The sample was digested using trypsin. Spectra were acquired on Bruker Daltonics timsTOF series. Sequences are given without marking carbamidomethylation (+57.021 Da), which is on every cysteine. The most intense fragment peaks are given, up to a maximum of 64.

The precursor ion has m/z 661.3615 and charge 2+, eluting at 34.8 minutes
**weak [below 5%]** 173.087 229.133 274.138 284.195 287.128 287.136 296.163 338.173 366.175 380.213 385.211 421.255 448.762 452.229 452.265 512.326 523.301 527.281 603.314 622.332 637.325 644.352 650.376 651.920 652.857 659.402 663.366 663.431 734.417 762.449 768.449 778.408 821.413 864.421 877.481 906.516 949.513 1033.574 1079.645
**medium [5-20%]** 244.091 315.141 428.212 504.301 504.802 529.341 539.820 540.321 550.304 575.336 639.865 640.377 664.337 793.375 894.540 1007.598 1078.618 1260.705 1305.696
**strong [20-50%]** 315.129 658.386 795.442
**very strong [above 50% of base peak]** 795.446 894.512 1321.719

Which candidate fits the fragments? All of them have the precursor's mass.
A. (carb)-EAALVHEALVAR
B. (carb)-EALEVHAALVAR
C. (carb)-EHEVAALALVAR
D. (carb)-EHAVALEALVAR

Final answer: A, (carb)-EAALVHEALVAR.

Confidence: 0.90
Fragment matches: y2-NH3+ (229.133); b2+ (244.091); internal ALV (284.195); a3+ (287.136); b3+ (315.129); internal VHE (366.175); internal ALVH (421.255); b4+ (428.212); y9++ (504.301); y9++ 13C (504.802); b5+ (527.281); y5+ (529.341); y10++ (539.820); y10++ 13C (540.321); y11++ (575.336); y6-H2O+ (640.377); parent-NH3++ (652.857); y6+ (658.386); b6+ (664.337); y7-NH3+ (778.408); b7+ (793.375); y7+ (795.446); b8+ (864.421); y8-NH3+ (877.481); y8+ (894.512); y9+ (1007.598); y10+ (1078.618); parent+ (1321.719)